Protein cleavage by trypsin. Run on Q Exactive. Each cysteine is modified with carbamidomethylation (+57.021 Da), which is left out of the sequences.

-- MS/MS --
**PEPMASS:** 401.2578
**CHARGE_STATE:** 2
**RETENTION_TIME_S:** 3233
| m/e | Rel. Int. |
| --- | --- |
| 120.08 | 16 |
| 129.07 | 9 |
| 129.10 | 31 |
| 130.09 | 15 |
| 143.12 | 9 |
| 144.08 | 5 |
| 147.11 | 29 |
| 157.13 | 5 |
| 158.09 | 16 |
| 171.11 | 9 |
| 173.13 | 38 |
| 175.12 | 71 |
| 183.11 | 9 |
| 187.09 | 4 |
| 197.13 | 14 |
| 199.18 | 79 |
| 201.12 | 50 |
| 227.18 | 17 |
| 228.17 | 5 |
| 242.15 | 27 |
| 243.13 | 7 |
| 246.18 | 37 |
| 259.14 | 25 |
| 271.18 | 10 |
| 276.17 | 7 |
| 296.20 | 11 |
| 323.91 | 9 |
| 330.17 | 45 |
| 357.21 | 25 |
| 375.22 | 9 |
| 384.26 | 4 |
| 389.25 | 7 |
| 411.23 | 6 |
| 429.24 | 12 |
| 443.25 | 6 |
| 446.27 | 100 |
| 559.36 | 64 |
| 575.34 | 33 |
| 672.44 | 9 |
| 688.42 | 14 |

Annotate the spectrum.
147.11 is y1+ +K, 246.18 is y2+ +V, 375.22 is y3+ +E, 575.34 is y5+ +SI, 688.42 is y6+ +L, 227.18 is b2+ +LL, 129.10 is y1-H2O+, 130.09 is y1-NH3+, 228.17 is y2-H2O+, 357.21 is y3-H2O+, 296.20 is b3-H2O+, 199.18 is a2+, 330.17 is SIE internal, 443.25 is LSIE internal

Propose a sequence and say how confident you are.
LLSIEVK, 98%